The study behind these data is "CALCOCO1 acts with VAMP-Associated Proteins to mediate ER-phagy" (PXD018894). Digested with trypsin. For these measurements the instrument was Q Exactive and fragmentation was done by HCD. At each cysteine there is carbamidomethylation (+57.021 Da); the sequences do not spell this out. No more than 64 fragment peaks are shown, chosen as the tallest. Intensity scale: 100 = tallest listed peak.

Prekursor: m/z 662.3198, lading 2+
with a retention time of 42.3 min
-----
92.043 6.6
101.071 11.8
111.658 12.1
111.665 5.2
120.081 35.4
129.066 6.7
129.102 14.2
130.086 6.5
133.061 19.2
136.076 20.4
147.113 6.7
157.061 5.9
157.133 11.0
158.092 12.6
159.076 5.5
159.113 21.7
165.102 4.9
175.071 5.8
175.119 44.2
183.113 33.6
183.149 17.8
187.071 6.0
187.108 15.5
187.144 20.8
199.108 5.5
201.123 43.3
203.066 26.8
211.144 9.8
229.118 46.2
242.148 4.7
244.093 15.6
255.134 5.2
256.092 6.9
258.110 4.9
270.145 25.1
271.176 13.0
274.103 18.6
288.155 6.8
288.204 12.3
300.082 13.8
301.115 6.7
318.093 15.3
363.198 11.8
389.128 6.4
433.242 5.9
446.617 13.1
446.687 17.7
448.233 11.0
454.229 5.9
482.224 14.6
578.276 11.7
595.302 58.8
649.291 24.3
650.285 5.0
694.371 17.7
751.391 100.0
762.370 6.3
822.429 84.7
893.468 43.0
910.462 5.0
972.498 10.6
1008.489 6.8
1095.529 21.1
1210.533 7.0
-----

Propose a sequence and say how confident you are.
- LDSDAAGVFCIR, very strong, 99%

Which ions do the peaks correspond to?
- 175.119: y1
- 288.204: y2
- 448.233: y3
- 595.302: y4
- 694.371: y5
- 751.391: y6
- 822.429: y7
- 893.468: y8
- 1008.489: y9
- 1095.529: y10
- 229.118: b2
- 158.092: y1-NH3
- 271.176: y2-NH3
- 578.276: y4-NH3
- 201.123: a2
- 288.155: a3
- 101.071: int AG-CO
- 129.066: int AG
- 159.076: int DA-CO
- 175.071: int DS-CO
- 187.071: int DA
- 203.066: int DS
- 256.092: int SDA-H2O
- 258.110: int DAA
- 274.103: int SDA
- 300.082: int DSD-H2O
- 318.093: int DSD
- 389.128: int DSDA
- 120.081: F immonium